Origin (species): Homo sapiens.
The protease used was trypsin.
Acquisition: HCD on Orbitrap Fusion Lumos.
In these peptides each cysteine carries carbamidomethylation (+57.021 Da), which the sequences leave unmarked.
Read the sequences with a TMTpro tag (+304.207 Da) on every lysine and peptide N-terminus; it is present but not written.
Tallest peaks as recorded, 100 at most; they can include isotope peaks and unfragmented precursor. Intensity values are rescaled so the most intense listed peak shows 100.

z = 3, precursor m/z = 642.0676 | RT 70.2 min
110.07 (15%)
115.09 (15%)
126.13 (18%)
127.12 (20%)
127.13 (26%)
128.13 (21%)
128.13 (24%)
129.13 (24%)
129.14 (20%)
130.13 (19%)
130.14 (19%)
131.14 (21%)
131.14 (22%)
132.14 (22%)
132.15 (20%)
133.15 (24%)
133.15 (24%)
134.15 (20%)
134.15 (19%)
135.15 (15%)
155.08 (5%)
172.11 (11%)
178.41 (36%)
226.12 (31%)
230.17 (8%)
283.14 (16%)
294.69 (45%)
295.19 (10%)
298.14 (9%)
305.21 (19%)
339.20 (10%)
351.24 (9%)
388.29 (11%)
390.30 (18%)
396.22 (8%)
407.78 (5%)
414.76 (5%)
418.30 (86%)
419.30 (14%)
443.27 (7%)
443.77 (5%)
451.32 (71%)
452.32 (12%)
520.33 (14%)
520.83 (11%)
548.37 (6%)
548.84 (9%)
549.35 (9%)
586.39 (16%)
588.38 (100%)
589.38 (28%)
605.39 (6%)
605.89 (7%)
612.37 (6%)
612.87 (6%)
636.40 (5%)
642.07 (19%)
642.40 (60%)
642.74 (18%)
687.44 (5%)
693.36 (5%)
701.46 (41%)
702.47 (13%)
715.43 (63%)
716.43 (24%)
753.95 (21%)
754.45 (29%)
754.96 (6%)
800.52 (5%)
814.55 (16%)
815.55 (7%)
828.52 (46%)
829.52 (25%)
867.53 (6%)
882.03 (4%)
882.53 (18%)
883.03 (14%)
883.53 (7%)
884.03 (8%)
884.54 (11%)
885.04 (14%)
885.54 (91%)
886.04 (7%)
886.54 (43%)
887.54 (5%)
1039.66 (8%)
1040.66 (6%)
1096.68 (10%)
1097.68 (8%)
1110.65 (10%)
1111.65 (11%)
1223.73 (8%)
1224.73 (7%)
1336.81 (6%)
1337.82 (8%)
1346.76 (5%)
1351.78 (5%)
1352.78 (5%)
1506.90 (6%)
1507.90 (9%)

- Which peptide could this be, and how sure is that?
  LPAELGPQLLHK
How sure: 99%

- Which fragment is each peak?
  imm(H) = 110.07; reporter ion = 126.13; reporter ion = 127.12; reporter ion = 127.13; reporter ion = 128.13; reporter ion = 128.13; reporter ion = 129.13; reporter ion = 129.14; reporter ion = 130.13; reporter ion = 130.14; reporter ion = 131.14; reporter ion = 131.14; reporter ion = 132.14; reporter ion = 132.15; reporter ion = 133.15; reporter ion = 133.15; reporter ion = 134.15; reporter ion = 134.15; reporter ion = 135.15; int GP = 155.08; int PQ = 226.12; int GPQ = 283.14; y2²⁺ = 294.69; y2²⁺ M+1 = 295.19; int PAE = 298.14; tag ion = 305.21; int PQL = 339.20; y3²⁺ = 351.24; a1 = 390.30; int LGPQ = 396.22; y4²⁺ = 407.78; b1 = 418.30; b1 M+1 = 419.30; y1 = 451.32; y1 M+1 = 452.32; y6²⁺ = 520.33; y6²⁺ M+1 = 520.83; y7²⁺ = 548.84; y7²⁺ M+1 = 549.35; b3 = 586.39; y2 = 588.38; y2 M+1 = 589.38; y8²⁺ = 605.39; y8²⁺ M+1 = 605.89; prec-NH3³⁺ = 636.40; prec³⁺ = 642.07; a4 = 687.44; y3 = 701.46; y3 M+1 = 702.47; b4 = 715.43; b4 M+1 = 716.43; y11²⁺ = 753.95; y11²⁺ M+1 = 754.45; y11²⁺ M+2 = 754.96; a5 = 800.52; y4 = 814.55; y4 M+1 = 815.55; b5 = 828.52; b5 M+1 = 829.52; b6-H2O = 867.53; b6 = 885.54; b6 M+1 = 886.54; b6 M+2 = 887.54; y6 = 1039.66; y6 M+1 = 1040.66; y7 = 1096.68; y7 M+1 = 1097.68; b8 = 1110.65; b8 M+1 = 1111.65; b9 = 1223.73; b9 M+1 = 1224.73; b10 = 1336.81; b10 M+1 = 1337.82; y11 = 1506.90; y11 M+1 = 1507.90